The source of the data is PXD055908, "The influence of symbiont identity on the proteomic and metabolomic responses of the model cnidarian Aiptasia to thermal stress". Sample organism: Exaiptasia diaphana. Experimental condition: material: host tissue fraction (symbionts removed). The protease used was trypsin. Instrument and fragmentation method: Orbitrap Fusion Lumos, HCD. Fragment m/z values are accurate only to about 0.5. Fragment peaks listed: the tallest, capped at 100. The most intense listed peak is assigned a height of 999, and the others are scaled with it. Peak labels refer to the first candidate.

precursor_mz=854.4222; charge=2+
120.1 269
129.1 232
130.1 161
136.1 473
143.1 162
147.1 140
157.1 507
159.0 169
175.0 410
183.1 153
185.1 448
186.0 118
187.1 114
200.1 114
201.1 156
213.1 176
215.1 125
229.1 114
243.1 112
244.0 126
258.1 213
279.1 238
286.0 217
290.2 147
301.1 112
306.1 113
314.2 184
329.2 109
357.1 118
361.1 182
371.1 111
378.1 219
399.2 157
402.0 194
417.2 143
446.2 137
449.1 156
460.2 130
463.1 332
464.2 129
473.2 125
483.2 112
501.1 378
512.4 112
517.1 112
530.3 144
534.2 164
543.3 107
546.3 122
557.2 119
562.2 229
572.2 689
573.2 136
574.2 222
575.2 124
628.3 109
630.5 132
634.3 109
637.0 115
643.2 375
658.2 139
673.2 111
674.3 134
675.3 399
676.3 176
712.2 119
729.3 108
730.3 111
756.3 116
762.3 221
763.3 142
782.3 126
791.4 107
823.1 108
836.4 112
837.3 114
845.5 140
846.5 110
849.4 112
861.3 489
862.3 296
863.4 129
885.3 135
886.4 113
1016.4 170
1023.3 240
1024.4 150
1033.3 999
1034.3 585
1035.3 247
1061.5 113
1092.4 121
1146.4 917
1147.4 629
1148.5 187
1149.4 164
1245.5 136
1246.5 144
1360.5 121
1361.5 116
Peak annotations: 136.1: immonium Y, 157.1: a(2), 159.0: immonium W, 175.0: y(1), 185.1: b(2), 290.2: y(2), 361.1: y(3), 460.2: y(4), 463.1: b(4), 464.2: b(4) isotope, 517.1: y(8)++, 534.2: a(5), 557.2: y(5)-NH3, 562.2: b(5), 574.2: y(5), 675.3: y(6) or b(6), 762.3: y(12)++, 845.5: precursor-H2O++, 861.3: y(7), 862.3: y(7) isotope, 1033.3: y(8), 1034.3: y(8) isotope, 1146.4: y(9), 1147.4: y(9) isotope, 1245.5: y(10), 1360.5: y(11), 1361.5: y(11) isotope
Assignment: AIYDVID[Carbamidomethyl]WTNVADR
Confidence: 0.90
Calculated monoisotopic mass: 1706.8264 Da; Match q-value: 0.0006; Protein's organism: Exaiptasia diaphana; Stretches of unproven order: A1-I2, W8-T9